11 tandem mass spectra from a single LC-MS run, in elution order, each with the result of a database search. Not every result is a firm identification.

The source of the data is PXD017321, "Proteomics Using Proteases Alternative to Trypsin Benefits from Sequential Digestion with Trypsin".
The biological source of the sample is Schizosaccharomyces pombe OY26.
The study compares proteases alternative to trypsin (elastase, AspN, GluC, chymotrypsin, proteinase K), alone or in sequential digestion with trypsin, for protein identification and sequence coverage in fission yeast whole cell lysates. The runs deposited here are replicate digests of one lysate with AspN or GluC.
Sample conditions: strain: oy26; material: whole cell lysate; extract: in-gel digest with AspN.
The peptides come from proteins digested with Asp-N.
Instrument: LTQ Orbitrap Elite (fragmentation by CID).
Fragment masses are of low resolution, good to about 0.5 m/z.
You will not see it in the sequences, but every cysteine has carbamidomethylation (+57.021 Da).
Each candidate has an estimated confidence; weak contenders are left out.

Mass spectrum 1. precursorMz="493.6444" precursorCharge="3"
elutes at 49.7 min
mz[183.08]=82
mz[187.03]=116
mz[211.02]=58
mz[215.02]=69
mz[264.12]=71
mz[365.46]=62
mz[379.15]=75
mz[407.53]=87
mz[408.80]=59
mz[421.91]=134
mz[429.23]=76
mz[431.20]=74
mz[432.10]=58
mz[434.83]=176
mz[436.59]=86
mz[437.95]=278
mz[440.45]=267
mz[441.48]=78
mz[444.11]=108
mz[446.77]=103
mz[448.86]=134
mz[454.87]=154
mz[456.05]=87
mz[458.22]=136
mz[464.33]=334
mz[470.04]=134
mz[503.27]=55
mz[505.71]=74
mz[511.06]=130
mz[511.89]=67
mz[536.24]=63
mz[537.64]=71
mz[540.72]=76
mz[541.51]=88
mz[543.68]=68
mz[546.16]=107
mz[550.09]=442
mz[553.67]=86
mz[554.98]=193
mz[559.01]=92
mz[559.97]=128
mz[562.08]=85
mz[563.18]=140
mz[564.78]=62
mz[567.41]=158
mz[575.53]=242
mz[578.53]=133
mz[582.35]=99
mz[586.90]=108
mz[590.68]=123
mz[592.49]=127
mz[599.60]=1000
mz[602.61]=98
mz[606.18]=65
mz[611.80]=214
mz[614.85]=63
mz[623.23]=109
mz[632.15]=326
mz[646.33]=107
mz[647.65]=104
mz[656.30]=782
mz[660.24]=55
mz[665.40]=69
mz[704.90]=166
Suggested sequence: APLVKLGAHFKKVA (near certain)
Elemental formula: C71H119N19O15
Calculated mass: 1477.9133 Da
Mass error: -1.3 ppm
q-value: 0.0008
Protein: Probable UTP--glucose-1-phosphate uridylyltransferase (fyu1, P78811)
Protein positions: 425-438
Species: Schizosaccharomyces pombe
Precursor neutral mass: 1477.911 Da
Fragment annotation: 264.12 -> b3-H2O, 429.23 -> y8²⁺, 464.33 -> b13³⁺, 550.09 -> y10²⁺, 592.49 -> y5, 599.60 -> y11²⁺, 656.30 -> y12²⁺

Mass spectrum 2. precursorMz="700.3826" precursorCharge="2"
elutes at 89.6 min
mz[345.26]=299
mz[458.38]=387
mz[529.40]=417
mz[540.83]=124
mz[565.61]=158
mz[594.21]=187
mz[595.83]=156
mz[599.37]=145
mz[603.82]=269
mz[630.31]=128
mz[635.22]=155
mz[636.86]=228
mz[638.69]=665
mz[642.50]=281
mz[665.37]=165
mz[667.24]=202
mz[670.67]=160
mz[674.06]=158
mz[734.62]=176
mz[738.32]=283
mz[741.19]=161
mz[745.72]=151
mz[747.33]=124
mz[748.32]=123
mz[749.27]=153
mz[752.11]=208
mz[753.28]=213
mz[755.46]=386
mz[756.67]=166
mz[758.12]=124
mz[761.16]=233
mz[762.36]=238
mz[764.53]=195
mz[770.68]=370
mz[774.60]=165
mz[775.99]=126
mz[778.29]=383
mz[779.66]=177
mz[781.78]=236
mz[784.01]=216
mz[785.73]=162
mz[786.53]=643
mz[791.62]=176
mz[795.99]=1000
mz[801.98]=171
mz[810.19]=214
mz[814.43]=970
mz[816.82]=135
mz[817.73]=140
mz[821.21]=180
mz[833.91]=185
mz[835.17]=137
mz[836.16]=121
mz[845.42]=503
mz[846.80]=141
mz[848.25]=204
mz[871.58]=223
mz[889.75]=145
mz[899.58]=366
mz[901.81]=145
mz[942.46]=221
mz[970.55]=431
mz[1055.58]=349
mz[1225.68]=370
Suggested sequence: DSVQAQ(deam)QIALGLR (near certain)
Elemental formula: C59H102N18O21
Calculated mass: 1398.7467 Da
Mass error: +2.8 ppm
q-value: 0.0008
Protein: Probable 5-methyltetrahydropteroyltriglutamate--homocysteine methyltransferase (met26, Q9UT19)
Protein positions: 581-593
Species: Schizosaccharomyces pombe
Precursor neutral mass: 1398.751 Da
Fragment annotation: 345.26 -> y3, 458.38 -> y4, 529.40 -> y5, 599.37 -> y11²⁺, 630.31 -> b6, 642.50 -> y6, 770.68 -> y7, 871.58 -> b8, 899.58 -> y8, 942.46 -> b9, 970.55 -> y9, 1055.58 -> b10, 1225.68 -> b12

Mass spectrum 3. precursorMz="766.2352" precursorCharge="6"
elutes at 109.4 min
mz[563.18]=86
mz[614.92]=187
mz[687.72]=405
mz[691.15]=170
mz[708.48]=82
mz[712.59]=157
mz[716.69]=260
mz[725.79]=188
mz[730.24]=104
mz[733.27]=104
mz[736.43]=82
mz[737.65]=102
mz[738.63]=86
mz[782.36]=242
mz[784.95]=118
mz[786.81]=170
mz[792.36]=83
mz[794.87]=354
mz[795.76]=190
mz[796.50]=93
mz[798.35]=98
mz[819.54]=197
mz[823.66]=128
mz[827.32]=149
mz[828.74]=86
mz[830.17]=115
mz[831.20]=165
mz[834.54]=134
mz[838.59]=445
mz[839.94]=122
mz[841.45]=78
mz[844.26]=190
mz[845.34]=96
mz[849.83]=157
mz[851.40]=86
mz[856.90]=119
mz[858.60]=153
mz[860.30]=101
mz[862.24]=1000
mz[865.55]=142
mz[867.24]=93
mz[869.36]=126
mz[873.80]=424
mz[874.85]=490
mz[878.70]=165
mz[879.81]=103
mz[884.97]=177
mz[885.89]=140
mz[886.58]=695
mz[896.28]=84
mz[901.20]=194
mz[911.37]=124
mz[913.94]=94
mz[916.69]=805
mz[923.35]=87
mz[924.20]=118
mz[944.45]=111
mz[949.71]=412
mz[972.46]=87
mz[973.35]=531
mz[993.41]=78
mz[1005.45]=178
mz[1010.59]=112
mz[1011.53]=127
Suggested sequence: DPSKPKRLTVFVAEKFPEWQAQYVALLQKYYNESENKF isolated at M+1 (very likely)
Elemental formula: C215H320N52O60
Calculated mass: 4590.3587 Da
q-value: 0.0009
Protein: Putative leucine--tRNA ligase, cytoplasmic (lrs1, Q10490)
Protein positions: 953-990
Species: Schizosaccharomyces pombe
Precursor neutral mass: 4591.368 Da (M+1 peak)
Fragment annotation: 838.59 -> y13²⁺, 841.45 -> y20³⁺, 867.24 -> y7

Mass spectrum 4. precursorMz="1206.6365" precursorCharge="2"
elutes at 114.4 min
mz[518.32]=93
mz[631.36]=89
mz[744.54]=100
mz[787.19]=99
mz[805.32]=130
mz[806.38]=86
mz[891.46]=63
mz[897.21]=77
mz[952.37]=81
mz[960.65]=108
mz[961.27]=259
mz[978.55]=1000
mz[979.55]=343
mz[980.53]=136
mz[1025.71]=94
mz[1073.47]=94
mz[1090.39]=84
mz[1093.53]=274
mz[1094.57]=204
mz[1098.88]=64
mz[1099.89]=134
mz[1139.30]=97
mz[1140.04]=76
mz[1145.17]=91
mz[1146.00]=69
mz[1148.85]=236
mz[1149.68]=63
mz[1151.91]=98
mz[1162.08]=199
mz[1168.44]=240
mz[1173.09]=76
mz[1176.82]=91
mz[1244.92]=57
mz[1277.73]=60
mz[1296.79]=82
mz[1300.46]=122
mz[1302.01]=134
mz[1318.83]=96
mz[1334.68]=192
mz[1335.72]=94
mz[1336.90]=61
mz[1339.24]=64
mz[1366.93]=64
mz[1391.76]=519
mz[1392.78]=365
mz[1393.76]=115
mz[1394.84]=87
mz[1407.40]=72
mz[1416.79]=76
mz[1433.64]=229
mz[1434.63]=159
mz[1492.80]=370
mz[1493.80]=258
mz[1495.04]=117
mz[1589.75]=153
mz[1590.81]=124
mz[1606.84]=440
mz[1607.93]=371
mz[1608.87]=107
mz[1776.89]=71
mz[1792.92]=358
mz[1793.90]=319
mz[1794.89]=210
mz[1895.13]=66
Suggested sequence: DVFEKWNTGKLDSFLIEITR isolated at M+1 (near certain)
Elemental formula: C111H171N27O33
Calculated mass: 2410.2533 Da
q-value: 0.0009
Protein: 6-phosphogluconate dehydrogenase, decarboxylating (SPBC660.16, P78812)
Protein positions: 221-240
Species: Schizosaccharomyces pombe
Precursor neutral mass: 2411.258 Da (M+1 peak)
Fragment annotation: 518.32 -> y4, 631.36 -> y5, 744.54 -> y6, 805.32 -> b6, 806.38 -> b6 iso1, 897.21 -> y15²⁺, 961.27 -> y16²⁺, 978.55 -> y8, 979.55 -> y8 iso1, 1025.71 -> y17²⁺, 1093.53 -> y9, 1094.57 -> y9 iso1, 1148.85 -> y19²⁺, 1334.68 -> y11, 1335.72 -> y11 iso1, 1391.76 -> y12, 1392.78 -> y12 iso1, 1416.79 -> b12-NH3, 1433.64 -> b12, 1434.63 -> b12 iso1, 1492.80 -> y13, 1493.80 -> y13 iso1, 1589.75 -> y14-NH3, 1590.81 -> y14-NH3 iso1, 1606.84 -> y14, 1607.93 -> y14 iso1, 1792.92 -> y15, 1793.90 -> y15 iso1

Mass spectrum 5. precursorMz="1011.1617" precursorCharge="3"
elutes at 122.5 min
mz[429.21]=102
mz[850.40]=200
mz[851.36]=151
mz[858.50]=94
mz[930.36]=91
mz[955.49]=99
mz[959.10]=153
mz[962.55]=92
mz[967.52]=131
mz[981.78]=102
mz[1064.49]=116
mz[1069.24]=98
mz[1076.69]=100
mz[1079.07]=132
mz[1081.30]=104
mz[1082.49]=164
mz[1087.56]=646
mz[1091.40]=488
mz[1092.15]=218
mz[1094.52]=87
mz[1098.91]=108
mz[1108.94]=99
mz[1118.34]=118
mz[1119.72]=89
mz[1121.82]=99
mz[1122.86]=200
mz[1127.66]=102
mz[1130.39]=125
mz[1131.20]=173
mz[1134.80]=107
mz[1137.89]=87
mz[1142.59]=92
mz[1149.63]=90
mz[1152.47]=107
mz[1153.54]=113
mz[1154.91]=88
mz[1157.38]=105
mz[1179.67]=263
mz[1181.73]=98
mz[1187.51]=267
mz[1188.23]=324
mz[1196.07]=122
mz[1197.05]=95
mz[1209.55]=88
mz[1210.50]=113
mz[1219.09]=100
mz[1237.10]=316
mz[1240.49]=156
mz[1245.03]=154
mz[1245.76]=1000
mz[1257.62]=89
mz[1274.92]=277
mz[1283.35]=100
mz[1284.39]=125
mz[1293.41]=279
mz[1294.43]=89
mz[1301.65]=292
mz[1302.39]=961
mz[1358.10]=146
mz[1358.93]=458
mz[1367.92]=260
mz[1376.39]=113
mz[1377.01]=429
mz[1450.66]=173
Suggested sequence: DSIIIDNSPSSYIFHPSHAVPISSWFN isolated at M+1 (very likely)
Elemental formula: C140H200N34O42
Calculated mass: 3029.4559 Da
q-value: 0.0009
Protein: Uncharacterized protein C2F7.02c (SPAC2F7.02c, Q09695)
Protein positions: 268-294
Species: Schizosaccharomyces pombe
Precursor neutral mass: 3030.463 Da (M+1 peak)
Fragment annotation: 429.21 -> b4, 850.40 -> y7, 858.50 -> b8, 955.49 -> b9, 1091.40 -> b20²⁺, 1157.38 -> y10, 1196.07 -> b22²⁺, 1245.03 -> y22²⁺, 1283.35 -> b24²⁺, 1301.65 -> y23²⁺, 1358.10 -> y24²⁺, 1376.39 -> b25²⁺

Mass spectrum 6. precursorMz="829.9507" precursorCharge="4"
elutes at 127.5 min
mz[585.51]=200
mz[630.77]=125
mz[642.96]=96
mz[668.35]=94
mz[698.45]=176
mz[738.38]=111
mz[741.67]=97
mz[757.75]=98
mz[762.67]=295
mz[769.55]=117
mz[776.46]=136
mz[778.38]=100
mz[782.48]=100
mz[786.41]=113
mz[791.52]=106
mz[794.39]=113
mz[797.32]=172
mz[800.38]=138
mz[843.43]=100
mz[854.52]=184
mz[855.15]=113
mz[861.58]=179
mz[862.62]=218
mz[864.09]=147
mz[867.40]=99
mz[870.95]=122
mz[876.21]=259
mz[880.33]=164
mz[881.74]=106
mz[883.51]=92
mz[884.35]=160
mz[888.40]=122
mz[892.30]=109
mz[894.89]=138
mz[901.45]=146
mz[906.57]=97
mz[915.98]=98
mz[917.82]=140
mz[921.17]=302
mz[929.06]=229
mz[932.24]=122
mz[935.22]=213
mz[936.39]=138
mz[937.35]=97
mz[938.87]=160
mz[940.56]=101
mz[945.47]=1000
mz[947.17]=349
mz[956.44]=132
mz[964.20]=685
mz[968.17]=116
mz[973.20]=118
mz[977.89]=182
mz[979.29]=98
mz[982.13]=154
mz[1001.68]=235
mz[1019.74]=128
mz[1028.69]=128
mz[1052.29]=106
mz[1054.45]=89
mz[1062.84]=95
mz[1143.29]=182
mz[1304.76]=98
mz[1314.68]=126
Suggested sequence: DCVASIYKDYVIPMTKKVEVDYLLARLL isolated at M+1 (very likely)
Elemental formula: C152H247N35O43S2
Calculated mass: 3314.7658 Da
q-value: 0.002
Protein: Chorismate mutase (aro7, O13739)
Protein positions: 224-251
Species: Schizosaccharomyces pombe
Precursor neutral mass: 3315.774 Da (M+1 peak)
Fragment annotation: 585.51 -> y5, 698.45 -> y6, 861.58 -> y7, 945.47 -> y16²⁺, 1001.68 -> y17²⁺, 1314.68 -> b11

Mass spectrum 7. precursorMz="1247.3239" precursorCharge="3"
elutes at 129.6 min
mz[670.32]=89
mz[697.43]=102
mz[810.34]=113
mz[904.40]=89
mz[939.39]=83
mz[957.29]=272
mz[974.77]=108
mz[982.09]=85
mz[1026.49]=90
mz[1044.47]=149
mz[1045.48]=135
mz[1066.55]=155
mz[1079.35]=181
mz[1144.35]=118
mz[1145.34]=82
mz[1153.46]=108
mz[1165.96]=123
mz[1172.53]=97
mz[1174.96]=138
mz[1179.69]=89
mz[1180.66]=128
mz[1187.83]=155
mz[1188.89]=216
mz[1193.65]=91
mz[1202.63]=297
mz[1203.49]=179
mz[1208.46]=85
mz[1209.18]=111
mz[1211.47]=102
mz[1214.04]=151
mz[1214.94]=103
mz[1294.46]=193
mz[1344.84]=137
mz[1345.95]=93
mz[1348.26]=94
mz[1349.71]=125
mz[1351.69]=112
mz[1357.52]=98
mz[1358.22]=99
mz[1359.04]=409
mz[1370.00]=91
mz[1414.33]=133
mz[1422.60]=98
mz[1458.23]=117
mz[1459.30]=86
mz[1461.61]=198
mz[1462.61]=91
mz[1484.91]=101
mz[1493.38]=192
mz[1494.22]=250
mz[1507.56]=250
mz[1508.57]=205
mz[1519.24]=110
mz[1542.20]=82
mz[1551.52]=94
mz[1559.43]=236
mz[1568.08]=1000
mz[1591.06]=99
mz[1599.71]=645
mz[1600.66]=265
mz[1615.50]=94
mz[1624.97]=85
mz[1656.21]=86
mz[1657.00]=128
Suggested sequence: DEALLPDLNNAREISRHIVFAVLKQAVSEGM(ox)STV isolated at M+1 (very likely)
Elemental formula: C162H268N46O53S
Calculated mass: 3737.9411 Da
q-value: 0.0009
Protein: NAD-dependent malic enzyme (mae2, P40375)
Protein positions: 506-539
Species: Schizosaccharomyces pombe
Precursor neutral mass: 3738.950 Da (M+1 peak)
Fragment annotation: 1044.47 -> y19²⁺, 1079.35 -> b19²⁺ or y20-H2O²⁺, 1209.18 -> y22²⁺, 1294.46 -> b23²⁺, 1358.22 -> b24²⁺, 1422.60 -> b25²⁺, 1493.38 -> y27²⁺, 1507.56 -> b27²⁺, 1599.71 -> y29²⁺, 1615.50 -> b29²⁺, 1656.21 -> y30²⁺

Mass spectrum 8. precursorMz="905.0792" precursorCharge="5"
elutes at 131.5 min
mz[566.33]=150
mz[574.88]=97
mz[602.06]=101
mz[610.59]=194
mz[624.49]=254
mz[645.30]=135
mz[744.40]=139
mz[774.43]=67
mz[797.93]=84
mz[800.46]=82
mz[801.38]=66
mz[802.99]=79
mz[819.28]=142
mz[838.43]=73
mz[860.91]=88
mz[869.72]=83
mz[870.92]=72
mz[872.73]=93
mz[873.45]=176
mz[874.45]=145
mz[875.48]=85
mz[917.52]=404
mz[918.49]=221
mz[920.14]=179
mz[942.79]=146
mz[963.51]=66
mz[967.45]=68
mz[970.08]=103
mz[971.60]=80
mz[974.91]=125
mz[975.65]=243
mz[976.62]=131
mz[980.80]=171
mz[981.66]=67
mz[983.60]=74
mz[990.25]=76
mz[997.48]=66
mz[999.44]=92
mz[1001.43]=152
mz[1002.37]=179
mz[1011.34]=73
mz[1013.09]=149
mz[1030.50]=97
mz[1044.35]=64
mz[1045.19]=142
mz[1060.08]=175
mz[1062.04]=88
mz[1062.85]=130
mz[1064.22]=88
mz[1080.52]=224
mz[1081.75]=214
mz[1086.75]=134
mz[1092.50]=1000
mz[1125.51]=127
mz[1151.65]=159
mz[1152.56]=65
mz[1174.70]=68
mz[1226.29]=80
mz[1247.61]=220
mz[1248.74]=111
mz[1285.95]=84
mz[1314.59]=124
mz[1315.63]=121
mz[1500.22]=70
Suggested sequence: DRPLYVEKFVPFSMEIAVMVVRSLDGKVYAYPTTETIQK isolated at M+1 (very likely)
Elemental formula: C208H327N49O59S2
Calculated mass: 4519.3535 Da
Protein: Phosphoribosylaminoimidazole carboxylase (ade6, P15567)
Protein positions: 173-211
Species: Schizosaccharomyces pombe
Precursor neutral mass: 4520.360 Da (M+1 peak)
Fragment annotation: 574.88 -> b9²⁺, 624.49 -> b10²⁺, 645.30 -> b5, 744.40 -> b6, 873.45 -> b7, 917.52 -> y8, 918.49 -> y8 iso1, 920.14 -> b15²⁺, 983.60 -> b8-H2O, 1001.43 -> b8, 1080.52 -> y9, 1151.65 -> y10, 1152.56 -> y10 iso1, 1226.29 -> b21²⁺, 1247.61 -> b10, 1248.74 -> b10 iso1, 1314.59 -> y11, 1315.63 -> y11 iso1

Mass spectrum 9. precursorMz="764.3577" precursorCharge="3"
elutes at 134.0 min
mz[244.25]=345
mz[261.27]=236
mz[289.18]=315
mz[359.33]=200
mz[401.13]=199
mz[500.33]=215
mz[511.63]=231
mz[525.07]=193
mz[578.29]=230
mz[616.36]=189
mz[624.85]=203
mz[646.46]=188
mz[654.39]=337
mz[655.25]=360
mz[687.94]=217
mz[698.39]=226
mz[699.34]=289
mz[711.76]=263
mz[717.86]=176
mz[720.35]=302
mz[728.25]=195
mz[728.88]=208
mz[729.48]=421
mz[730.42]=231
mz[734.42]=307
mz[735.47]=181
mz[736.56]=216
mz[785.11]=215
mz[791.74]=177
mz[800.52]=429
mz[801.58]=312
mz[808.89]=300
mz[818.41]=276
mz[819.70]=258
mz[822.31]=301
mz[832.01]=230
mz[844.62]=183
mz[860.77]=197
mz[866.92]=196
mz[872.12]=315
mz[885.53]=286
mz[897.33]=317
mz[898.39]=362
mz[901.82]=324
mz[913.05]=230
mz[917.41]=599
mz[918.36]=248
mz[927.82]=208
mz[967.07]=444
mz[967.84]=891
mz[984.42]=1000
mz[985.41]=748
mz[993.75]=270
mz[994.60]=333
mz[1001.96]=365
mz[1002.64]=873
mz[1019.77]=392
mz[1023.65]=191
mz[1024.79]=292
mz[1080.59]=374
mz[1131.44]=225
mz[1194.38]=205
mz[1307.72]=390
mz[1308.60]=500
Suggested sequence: (+26)-DFPLFTAVYNISYEDMDPK (very likely)
Calculated mass: 2290.0504 Da
Mass error: +0.4 ppm
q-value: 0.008
Protein: Glycerol-3-phosphate dehydrogenase [NAD(+)] 1 (gpd1, P21696)
Protein positions: 345-363
Species: Schizosaccharomyces pombe
Precursor neutral mass: 2290.051 Da
Fragment annotation: 244.25 -> y2, 289.18 -> b2, 359.33 -> y3, 646.46 -> b5, 654.39 -> b11²⁺, 687.94 -> y11²⁺, 734.42 -> y6, 735.47 -> y6 iso1, 818.41 -> b7, 897.33 -> y7, 901.82 -> b15²⁺, 917.41 -> b8, 918.36 -> b8 iso1, 967.07 -> b16²⁺, 984.42 -> y8, 985.41 -> y8 iso1, 1001.96 -> y17²⁺, 1024.79 -> b17²⁺, 1080.59 -> b9, 1307.72 -> b11

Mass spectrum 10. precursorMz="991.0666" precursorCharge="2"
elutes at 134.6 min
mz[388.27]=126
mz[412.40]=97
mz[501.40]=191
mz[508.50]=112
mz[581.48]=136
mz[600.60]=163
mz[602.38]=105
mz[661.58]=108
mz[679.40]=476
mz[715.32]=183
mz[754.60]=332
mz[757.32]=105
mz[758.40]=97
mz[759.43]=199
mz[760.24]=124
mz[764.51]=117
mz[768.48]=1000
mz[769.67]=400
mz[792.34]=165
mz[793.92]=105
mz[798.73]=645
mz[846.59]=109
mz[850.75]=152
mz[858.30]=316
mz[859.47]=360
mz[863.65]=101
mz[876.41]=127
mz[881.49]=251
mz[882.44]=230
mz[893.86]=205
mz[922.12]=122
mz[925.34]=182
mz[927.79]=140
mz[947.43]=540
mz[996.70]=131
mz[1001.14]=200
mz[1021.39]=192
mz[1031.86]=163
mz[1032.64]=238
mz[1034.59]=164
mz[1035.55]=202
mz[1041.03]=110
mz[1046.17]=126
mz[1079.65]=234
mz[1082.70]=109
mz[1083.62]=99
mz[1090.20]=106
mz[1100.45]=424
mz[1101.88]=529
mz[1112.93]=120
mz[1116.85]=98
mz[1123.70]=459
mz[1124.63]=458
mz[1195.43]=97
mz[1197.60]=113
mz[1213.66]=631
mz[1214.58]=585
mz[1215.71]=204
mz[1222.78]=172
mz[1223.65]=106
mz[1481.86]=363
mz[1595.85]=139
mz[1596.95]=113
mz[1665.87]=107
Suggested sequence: (ac)-DVEPYLVELLPAVIAKVA (long shot)
Precursor neutral mass: 1980.119 Da
Fragment annotation: 388.27 -> y4, 501.40 -> y5, 600.60 -> y6, 759.43 -> b6, 760.24 -> b6 iso1, 768.48 -> y8, 769.67 -> y8 iso1, 798.73 -> y15²⁺, 858.30 -> b7, 881.49 -> y9, 1100.45 -> b9, 1123.70 -> y11, 1213.66 -> b10, 1214.58 -> b10 iso1, 1222.78 -> y12, 1223.65 -> y12 iso1, 1595.85 -> y15, 1596.95 -> y15 iso1

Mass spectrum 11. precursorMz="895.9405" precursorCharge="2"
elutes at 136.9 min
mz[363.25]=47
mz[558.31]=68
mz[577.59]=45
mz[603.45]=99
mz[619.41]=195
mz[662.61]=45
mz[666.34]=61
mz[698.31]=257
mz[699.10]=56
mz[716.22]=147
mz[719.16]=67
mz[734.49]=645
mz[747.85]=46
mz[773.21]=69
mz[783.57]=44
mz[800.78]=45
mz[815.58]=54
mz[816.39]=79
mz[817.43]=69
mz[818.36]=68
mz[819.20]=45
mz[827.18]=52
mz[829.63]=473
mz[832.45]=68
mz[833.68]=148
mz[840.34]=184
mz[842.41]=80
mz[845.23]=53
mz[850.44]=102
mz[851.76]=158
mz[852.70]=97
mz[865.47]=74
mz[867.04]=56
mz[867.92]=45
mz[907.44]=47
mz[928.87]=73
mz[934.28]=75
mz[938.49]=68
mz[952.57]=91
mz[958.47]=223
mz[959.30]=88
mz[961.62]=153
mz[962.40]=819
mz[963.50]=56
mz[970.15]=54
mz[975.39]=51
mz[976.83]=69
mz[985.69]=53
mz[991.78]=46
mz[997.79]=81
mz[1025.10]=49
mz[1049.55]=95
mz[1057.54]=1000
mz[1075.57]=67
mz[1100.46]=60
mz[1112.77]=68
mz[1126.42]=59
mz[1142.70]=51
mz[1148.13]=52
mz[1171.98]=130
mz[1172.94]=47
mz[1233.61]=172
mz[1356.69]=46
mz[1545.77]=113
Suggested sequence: (ac)-DTSVLSAIEVDPFENL (long shot)
Precursor neutral mass: 1789.866 Da
Fragment annotation: 558.31 -> b5, 619.41 -> y5, 698.31 -> b7-H2O, 716.22 -> b7, 734.49 -> y6, 816.39 -> y7-NH3, 829.63 -> b8, 833.68 -> y7, 958.47 -> b9, 959.30 -> b9 iso1, 962.40 -> y8, 963.50 -> y8 iso1, 1057.54 -> b10, 1075.57 -> y9, 1233.61 -> y11, 1545.77 -> b14